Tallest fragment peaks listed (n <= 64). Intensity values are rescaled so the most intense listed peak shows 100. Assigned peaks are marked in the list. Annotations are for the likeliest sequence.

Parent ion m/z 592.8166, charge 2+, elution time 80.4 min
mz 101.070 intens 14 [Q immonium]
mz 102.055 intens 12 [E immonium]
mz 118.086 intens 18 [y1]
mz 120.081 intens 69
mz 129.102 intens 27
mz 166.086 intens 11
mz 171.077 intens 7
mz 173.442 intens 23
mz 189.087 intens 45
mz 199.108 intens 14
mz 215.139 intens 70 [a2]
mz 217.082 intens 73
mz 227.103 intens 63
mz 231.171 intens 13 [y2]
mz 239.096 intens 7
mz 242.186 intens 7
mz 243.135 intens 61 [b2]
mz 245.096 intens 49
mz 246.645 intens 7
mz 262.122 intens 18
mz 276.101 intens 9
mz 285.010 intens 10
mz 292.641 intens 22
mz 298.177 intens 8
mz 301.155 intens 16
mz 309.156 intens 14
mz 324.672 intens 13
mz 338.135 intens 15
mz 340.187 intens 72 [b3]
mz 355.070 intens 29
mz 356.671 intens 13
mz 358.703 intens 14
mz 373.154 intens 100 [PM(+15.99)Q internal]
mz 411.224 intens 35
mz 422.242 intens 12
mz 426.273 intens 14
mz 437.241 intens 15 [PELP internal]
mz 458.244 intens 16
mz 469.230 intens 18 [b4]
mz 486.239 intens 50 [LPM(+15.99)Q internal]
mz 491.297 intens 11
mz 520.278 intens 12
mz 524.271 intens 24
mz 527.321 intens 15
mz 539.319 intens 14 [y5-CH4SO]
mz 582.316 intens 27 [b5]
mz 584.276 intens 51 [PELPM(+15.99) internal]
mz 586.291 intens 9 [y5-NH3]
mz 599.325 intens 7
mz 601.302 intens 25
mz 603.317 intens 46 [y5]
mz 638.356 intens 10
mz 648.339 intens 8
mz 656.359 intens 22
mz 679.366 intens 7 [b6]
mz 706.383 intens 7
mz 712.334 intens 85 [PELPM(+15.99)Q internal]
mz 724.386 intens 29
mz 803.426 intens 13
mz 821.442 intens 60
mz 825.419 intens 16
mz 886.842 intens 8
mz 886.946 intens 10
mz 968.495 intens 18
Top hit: IEPELPM(+15.99)QLV
Confidence in the match: almost certain, 99%
Modifications: oxidation on M7 | Chemical formula: C53H89N11O17S | Calculated mass: 1183.6159 Da | Backbone bonds with an ion: 7 of 9 | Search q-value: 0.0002 | Taxon: Homo sapiens | Precursor neutral mass: 1183.619 Da | Order not shown by the fragments: I1-E2, M7-Q8

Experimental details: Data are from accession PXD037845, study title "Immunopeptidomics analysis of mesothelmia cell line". Sample origin: Homo sapiens. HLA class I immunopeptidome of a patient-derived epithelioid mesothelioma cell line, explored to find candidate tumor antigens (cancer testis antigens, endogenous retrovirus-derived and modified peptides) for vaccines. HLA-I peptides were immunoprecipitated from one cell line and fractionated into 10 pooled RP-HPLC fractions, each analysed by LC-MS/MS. Which protease was used? None; the peptides were measured undigested. Mass spectrometer used: Orbitrap Fusion.